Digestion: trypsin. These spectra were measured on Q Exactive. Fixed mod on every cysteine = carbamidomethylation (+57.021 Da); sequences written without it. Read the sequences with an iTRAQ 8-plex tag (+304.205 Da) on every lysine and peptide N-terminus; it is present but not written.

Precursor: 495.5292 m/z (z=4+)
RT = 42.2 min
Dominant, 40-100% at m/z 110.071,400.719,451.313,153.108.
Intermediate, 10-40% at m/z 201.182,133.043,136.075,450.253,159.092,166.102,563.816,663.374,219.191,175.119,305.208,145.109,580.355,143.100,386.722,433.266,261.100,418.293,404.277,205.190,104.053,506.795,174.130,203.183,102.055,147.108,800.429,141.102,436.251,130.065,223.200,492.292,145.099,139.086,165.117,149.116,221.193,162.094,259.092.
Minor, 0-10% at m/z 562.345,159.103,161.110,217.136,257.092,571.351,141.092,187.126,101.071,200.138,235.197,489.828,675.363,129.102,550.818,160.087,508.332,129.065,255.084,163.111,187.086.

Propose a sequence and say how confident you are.
MLNHVLNICEK [99%]

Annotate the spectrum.
102.06	imm E
104.05	imm M
110.07	imm H
133.04	imm C(cam)
305.21	tag ion
400.72	b4^2
436.25	b1
450.25	b5^2
451.31	y1
506.80	b6^2
562.35	y2-H2O
563.82	b7^2
580.36	y2
663.37	b3
800.43	b4